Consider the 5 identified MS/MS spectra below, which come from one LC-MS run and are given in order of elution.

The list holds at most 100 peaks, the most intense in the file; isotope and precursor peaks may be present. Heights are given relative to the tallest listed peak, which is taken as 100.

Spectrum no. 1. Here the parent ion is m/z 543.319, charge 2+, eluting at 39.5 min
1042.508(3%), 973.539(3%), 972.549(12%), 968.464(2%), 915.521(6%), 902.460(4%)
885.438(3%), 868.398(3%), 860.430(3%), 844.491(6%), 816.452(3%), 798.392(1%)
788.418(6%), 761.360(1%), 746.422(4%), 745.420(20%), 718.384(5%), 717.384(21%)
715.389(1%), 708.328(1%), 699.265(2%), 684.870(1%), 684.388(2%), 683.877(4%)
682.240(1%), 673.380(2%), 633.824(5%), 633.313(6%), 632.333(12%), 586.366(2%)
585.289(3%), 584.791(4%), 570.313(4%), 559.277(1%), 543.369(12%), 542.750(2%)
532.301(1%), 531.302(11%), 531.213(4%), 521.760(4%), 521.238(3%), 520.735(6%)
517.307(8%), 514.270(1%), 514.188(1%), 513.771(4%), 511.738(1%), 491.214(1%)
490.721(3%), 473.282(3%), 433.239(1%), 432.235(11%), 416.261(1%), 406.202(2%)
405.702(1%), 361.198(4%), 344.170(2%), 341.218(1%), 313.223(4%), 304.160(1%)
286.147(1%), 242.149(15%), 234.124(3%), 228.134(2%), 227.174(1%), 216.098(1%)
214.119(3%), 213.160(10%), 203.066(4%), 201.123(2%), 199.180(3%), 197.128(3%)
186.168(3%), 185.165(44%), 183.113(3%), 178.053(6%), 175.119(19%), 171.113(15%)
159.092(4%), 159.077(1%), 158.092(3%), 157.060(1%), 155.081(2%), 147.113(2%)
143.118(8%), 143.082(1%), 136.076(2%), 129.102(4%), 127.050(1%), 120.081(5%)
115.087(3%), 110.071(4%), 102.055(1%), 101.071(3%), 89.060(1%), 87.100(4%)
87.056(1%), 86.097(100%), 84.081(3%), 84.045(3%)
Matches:
#1 IGAVLDTLQR 0.99
Bond coverage: 8 of 9
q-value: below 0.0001
Precursor neutral mass: 1084.623 Da
Order not shown by the fragments: L8-Q9
Annotation: 84.045 [immonium Q-NH3] | 86.097 [immonium L/I] | 87.100 [immonium L/I M+1] | 101.071 [immonium Q] | 143.118 [a2] | 158.092 [y1-NH3] | 171.113 [b2] | 175.119 [y1] | 185.165 [internal VL-CO] | 186.168 [internal VL-CO M+1] | 213.160 [internal VL] | 228.134 [internal GAV] | 242.149 [b3] | 286.147 [y2-NH3] | 313.223 [a4] | 341.218 [b4] | 416.261 [y3] | 517.307 [y4] | 632.333 [y5] | 745.420 [y6] | 746.422 [y6 M+1] | 844.491 [y7] | 915.521 [y8] | 972.549 [y9]

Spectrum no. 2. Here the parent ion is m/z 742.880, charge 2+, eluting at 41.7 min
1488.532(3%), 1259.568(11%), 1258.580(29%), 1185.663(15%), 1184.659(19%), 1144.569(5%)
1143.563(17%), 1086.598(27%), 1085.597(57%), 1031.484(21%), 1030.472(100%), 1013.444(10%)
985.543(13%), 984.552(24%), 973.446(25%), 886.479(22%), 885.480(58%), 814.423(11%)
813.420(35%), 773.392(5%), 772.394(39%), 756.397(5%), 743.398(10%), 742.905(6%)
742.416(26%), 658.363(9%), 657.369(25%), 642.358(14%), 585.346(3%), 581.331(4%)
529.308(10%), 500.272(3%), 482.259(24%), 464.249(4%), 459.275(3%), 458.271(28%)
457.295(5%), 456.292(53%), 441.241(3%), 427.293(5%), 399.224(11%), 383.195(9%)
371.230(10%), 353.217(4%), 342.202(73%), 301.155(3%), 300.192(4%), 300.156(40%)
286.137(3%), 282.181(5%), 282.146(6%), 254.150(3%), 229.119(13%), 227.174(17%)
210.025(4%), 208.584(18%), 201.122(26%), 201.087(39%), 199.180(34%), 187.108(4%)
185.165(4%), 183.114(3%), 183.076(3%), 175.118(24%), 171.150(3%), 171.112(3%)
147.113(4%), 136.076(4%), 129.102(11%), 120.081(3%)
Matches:
#1 LLDIGC(cam)GNGEPAIR 0.99
Bond coverage: 9 of 13
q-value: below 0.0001
Precursor neutral mass: 1483.745 Da
Order not shown by the fragments: G9-E10, P11-I13
Annotation: 171.112 [internal IG] | 175.118 [y1] | 199.180 [a2] | 201.122 [internal LD-CO] | 227.174 [b2] | 229.119 [internal LD] | 282.181 [internal PAI] | 286.137 [internal DIG] | 342.202 [b3] | 456.292 [y4] | 457.295 [y4 M+1] | 642.358 [y6] | 756.397 [y7] | 813.420 [y8] | 814.423 [y8 M+1] | 973.446 [y9] | 1013.444 [y10-NH3] | 1030.472 [y10] | 1031.484 [y10 M+1] | 1143.563 [y11] | 1144.569 [y11 M+1] | 1258.580 [y12]
Apparently also in the isolation window: EAVVTVLDQAPVSR, charge 2, m/z 742.41; its peaks: 201.087 [b2] | 300.156 [b3] | 399.224 [b4] | 458.271 [y4] | 500.272 [b5] | 529.308 [y5] | 657.369 [y6] | 772.394 [y7] | 885.480 [y8] | 984.552 [y9] | 1085.597 [y10] | 1184.659 [y11]

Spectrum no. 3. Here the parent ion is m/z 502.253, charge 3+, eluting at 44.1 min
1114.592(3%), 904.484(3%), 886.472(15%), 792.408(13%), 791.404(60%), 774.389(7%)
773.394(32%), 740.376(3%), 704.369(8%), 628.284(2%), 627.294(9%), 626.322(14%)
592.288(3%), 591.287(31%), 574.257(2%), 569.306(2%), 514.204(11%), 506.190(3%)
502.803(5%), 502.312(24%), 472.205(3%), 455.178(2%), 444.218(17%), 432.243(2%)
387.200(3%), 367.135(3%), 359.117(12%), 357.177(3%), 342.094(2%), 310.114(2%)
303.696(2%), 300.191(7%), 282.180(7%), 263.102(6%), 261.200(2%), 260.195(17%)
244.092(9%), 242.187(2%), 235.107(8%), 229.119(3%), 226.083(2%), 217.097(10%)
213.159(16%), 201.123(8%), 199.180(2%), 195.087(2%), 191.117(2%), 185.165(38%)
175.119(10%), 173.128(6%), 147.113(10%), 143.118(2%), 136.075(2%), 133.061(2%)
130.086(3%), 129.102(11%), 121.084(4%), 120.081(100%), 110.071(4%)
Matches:
#1 FDQDLIFGHGDLK 0.99
Bond coverage: 10 of 12
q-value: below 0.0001
Precursor neutral mass: 1503.737 Da
Order not shown by the fragments: F1-D2, G10-D11
Annotation: 110.071 [immonium H] | 120.081 [immonium F] | 121.084 [immonium F M+1] | 129.102 [y1-H2O] | 130.086 [y1-NH3] | 147.113 [y1] | 195.087 [internal GH] | 201.123 [internal DL-CO] | 229.119 [internal DL] | 235.107 [a2] | 242.187 [y2-H2O] | 244.092 [internal DQ] | 260.195 [y2] | 261.200 [y2 M+1] | 263.102 [b2] | 310.114 [internal HGD] | 357.177 [internal QDL] | 359.117 [internal DQD] | 367.135 [internal GHGD] | 387.200 [y7²⁺] | 432.243 [y4] | 472.205 [internal DQDL] | 506.190 [b4] | 569.306 [y5] | 626.322 [y6] | 773.394 [y7] | 886.472 [y8] | 1114.592 [y10]

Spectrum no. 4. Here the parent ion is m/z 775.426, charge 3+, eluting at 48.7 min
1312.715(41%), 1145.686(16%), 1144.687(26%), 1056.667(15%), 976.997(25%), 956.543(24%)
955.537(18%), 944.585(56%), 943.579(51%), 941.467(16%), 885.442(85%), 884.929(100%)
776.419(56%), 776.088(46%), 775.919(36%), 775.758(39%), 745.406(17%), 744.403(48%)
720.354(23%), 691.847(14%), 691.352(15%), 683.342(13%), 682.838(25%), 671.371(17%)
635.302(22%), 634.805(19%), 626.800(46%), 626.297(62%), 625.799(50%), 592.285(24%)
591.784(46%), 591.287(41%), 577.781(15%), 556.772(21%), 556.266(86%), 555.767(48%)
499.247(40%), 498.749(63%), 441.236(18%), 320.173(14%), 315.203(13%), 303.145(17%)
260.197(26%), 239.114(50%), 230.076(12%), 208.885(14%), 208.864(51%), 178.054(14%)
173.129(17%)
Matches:
#1 YRVPIDHDNASLGTIDIALLK 0.90
Bond coverage: 9 of 20
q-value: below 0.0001
Precursor neutral mass: 2323.256 Da
Order not shown by the fragments: Y1-R2, V3-D6, G13-L19, L20-K21
Annotation: 260.197 [y2] | 303.145 [b2-NH3] | 320.173 [b2] | 441.236 [b7²⁺] | 498.749 [b8²⁺] | 499.247 [b8²⁺ M+1] | 555.767 [b9²⁺] | 591.287 [b10²⁺] | 591.784 [b10²⁺ M+1] | 592.285 [b10²⁺ M+2] | 625.799 [b11-H2O²⁺] | 626.297 [b11-NH3²⁺] | 626.800 [b11-NH3²⁺ M+1] | 634.805 [b11²⁺] | 635.302 [b11²⁺ M+1] | 682.838 [b12-NH3²⁺] | 683.342 [b12-NH3²⁺ M+1] | 691.352 [b12²⁺] | 744.403 [b6] | 745.406 [b6 M+1] | 943.579 [y9] | 944.585 [y9 M+1] | 1056.667 [y10]

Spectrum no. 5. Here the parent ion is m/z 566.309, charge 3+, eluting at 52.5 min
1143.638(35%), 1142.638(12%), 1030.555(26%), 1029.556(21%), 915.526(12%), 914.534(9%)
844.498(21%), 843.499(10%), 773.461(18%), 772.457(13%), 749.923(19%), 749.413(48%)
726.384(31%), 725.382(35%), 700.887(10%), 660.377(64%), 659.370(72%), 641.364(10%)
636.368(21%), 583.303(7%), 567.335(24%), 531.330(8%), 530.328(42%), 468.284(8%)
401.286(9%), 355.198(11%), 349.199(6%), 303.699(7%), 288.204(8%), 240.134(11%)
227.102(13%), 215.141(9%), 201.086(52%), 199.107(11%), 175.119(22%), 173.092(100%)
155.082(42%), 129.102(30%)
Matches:
#1 AEPEKLDAAIEELLR 0.99
Bond coverage: 11 of 14
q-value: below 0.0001
Precursor neutral mass: 1695.905 Da
Order not shown by the fragments: A1-E2, P3-K5
Annotation: 173.092 [a2] | 175.119 [y1] | 199.107 [internal EP-CO] | 201.086 [b2] | 227.102 [internal EP] | 288.204 [y2] | 355.198 [internal PEK] | 401.286 [y3] | 468.284 [internal PEKL] | 530.328 [y4] | 531.330 [y4 M+1] | 583.303 [internal PEKLD] | 641.364 [y5-H2O] | 659.370 [y5] | 772.457 [y6] | 843.499 [y7] | 914.534 [y8] | 1029.556 [y9] | 1030.555 [y9 M+1] | 1142.638 [y10]

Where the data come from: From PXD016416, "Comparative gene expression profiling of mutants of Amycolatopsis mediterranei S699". The sample was sourced from Amycolatopsis mediterranei S699. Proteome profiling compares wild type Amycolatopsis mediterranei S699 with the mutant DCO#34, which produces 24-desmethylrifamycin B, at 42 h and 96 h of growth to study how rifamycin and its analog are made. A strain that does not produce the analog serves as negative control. Recorded for this sample: material: cells. The digestion used trypsin. Measured on Q Exactive.